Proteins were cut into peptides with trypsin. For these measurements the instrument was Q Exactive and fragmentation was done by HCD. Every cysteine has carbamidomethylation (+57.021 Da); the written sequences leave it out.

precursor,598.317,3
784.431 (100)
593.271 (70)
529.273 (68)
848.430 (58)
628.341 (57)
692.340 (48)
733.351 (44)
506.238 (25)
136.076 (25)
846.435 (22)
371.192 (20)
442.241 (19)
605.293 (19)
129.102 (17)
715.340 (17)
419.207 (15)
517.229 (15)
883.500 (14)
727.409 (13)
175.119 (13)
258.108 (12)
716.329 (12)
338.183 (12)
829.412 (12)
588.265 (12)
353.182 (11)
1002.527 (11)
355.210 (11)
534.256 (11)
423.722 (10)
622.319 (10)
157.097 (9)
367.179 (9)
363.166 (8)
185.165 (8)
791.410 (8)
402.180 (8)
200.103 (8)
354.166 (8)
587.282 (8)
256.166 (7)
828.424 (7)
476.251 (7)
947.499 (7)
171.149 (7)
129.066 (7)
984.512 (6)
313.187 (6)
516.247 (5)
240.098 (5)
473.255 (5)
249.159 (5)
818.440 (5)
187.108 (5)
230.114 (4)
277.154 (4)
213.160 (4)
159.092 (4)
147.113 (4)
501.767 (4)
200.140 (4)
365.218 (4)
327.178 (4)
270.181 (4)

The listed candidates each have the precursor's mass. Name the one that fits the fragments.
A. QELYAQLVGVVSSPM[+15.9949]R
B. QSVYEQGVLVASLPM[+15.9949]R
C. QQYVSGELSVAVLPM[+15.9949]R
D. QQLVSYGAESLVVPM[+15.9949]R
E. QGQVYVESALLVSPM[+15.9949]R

Choice A, QELYAQLVGVVSSPM[+15.9949]R. The matched b and y ions number 15 for A, 2 for B, 2 for C, 2 for D and 3 for E.

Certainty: high
Peak annotations: 129.10 = int(VG-CO), 136.08 = imm. Y, 157.10 = int(VG), 175.12 = y1, 185.17 = int(LV-CO), 187.11 = int(VS), 200.10 = int(AQ), 213.16 = int(LV), 230.11 = a2, 240.10 = b2-H2O, 249.16 = int(LY-CO), 256.17 = int(VGV), 258.11 = b2, 270.18 = int(LVG), 277.15 = int(LY), 313.19 = int(AQL), 353.18 = b3-H2O, 354.17 = b3-NH3, 355.21 = y3-CH4SO, 363.17 = int(YAQ), 371.19 = b3, 402.18 = y3-NH3, 419.21 = y3, 442.24 = y4-CH4SO, 476.25 = int(LYAQ), 506.24 = y4, 516.25 = b4-H2O, 517.23 = b4-NH3, 529.27 = y5-CH4SO, 534.26 = b4, 587.28 = b5-H2O, 588.27 = b5-NH3, 593.27 = y5, 605.29 = b5, 628.34 = y6-CH4SO, 692.34 = y6, 715.34 = b6-H2O, 716.33 = b6-NH3, 727.41 = y7-CH4SO, 733.35 = b6, 784.43 = y8-CH4SO, 791.41 = y7, 818.44 = a7, 828.42 = b7-H2O, 829.41 = b7-NH3, 846.44 = b7, 848.43 = y8, 883.50 = y9-CH4SO, 947.50 = y9, 984.51 = b9-H2O, 1002.53 = b9